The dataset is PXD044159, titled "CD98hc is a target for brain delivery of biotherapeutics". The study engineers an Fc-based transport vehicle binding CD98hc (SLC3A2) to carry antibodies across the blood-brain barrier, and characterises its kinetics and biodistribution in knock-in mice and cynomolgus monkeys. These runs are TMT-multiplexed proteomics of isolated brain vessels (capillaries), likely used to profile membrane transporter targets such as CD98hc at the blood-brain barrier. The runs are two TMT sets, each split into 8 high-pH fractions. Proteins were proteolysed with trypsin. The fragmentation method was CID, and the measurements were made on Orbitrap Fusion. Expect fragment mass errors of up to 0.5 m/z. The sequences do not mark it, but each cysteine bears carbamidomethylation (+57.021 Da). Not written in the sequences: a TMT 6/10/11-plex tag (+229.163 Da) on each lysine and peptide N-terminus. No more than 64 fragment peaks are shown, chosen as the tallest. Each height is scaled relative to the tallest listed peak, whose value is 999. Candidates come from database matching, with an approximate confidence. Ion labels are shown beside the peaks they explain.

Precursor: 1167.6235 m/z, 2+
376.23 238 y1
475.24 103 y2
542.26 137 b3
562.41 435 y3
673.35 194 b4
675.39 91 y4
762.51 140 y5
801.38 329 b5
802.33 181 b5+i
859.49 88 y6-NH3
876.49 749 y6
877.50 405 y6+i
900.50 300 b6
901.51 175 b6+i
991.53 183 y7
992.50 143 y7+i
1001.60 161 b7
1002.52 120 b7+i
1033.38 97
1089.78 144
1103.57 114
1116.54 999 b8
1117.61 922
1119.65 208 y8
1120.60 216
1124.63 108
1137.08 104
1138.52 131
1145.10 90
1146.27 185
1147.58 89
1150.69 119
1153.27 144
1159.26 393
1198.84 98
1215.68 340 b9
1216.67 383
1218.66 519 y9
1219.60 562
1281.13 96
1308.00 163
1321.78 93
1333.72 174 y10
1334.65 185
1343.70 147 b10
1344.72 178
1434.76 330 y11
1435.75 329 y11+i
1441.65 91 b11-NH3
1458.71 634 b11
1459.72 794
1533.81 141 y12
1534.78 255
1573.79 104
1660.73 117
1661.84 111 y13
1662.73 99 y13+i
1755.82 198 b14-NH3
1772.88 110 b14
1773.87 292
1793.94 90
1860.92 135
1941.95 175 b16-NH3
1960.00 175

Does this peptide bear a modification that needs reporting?
No, none to report.

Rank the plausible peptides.
1) PSQMQVTDVQDNSISVK	99%

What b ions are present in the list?
b3, b4, b5, b6, b7, b8, b9, b10, b11 and b14.